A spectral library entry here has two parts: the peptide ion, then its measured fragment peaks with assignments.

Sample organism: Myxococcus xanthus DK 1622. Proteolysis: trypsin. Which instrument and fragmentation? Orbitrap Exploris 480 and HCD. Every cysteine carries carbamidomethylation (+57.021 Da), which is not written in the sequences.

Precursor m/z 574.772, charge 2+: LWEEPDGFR
260.197 8
272.176 33 a2
282.182 32
283.145 10
300.171 27 b2
332.233 22
360.199 18
379.209 22 y3
392.216 8
410.277 17
410.753 8
446.271 11
472.283 11
489.242 38
493.617 22
493.951 15
535.285 16
543.294 10
544.297 13
588.311 26
591.289 40 y5
598.862 8
599.340 11
634.852 11
642.334 14
659.347 34
691.401 10
720.331 26 y6
739.921 42
783.424 13
788.391 28
807.384 7
831.362 8 y7-H2O
849.373 83 y7
890.451 9
891.514 9
901.480 7
920.473 15
1035.447 11 y8
1069.567 100
Certainty: firm

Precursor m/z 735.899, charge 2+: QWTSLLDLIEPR
253.817 14
262.121 29
270.111 43
272.173 26 y2
287.150 27 a2
347.206 19
369.179 34
377.787 14
379.210 24
381.198 20
383.195 14
401.215 14 y3
450.188 16
482.262 34
514.296 16 y4
599.258 17
617.284 23
670.379 100
726.894 65 precursor-H2O++
742.422 31 y6
795.377 28
803.370 37
812.435 18
845.414 18
855.495 25 y7
888.260 14
902.420 20
910.977 18
994.964 20
995.458 31
1052.965 22
1055.617 19 y9
1109.986 19
1110.475 34
1153.514 20
1156.645 30 y10
1157.681 24
1166.005 27
Certainty: firm

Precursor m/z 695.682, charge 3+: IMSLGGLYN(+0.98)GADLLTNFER
254.151 4
330.164 6
332.166 4 b3
339.202 9
343.205 4
357.213 4
359.120 7 internal N(+0.98)GAD
400.230 11
438.272 6
451.231 4 y3
499.299 6
522.188 5
544.291 8
559.294 3 b6
565.274 13 y4
566.288 4
612.385 4
632.340 3
648.343 3
666.321 51 y5
672.378 4 b7
683.424 8
761.399 3 y6-H2O
767.404 3
779.403 27 y6
807.427 6
815.933 100
835.445 3 b8
848.460 7
865.466 12
892.495 5 y7
915.993 11
916.482 5
951.511 21
956.547 4
961.547 8
1007.514 10 y8
1078.555 4 y9
1193.552 13 b12
1250.607 8 y11
Certainty: good